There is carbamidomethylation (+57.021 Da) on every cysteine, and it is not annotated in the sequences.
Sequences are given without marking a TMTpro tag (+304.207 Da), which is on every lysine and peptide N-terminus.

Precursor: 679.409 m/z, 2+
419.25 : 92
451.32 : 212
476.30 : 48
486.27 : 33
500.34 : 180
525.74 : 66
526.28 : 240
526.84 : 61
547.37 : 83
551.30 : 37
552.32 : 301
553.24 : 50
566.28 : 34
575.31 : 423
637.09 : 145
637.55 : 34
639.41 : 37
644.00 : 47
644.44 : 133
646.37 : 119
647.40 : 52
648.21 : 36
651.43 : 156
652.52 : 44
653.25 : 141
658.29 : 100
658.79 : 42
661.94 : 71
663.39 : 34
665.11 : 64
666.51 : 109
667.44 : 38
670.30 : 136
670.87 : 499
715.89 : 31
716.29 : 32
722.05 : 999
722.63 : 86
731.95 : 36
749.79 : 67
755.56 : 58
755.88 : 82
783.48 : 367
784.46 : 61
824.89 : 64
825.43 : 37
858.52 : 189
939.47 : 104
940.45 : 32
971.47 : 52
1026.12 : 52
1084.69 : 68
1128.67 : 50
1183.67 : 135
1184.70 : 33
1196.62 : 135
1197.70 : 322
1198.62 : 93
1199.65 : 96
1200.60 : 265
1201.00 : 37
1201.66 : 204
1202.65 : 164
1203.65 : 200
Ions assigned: y4 (500.34), y7 (783.48), y9 (939.47), b1 (419.25), b2 (476.30), b3 (575.31), b6 (858.52), b7 (971.47), b8 (1084.69), b9 (1183.67), a3 (547.37), a4 (644.44), parent-H2O²⁺ (670.87), y7 13C (784.46), y9 13C (940.45), b9 13C (1184.70)
Shortlist:
1) NGVPGELLVR 0.99
Modified residues: only the fixed ones
Molecular formula: C54[13C]7H105N15[15N]2O17
Matched intensity: 31%
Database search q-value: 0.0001
Protein match: Pyridoxamine 5'-phosphate oxidase N-terminal domain-containing protein (KY5_0535, A0A291Q203)
Position in protein: 119-128
Taxon: Streptomyces formicae
Observed mass: 1356.803 Da
Order not fixed by the main ion series: P4-E6

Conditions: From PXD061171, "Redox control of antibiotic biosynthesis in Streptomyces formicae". The sample analysed here came from Streptomyces formicae. The peptides result from digestion with trypsin. Mass spectrometer: Orbitrap Eclipse. Fragmentation method: CID. Expect fragment mass errors of up to 0.5 m/z.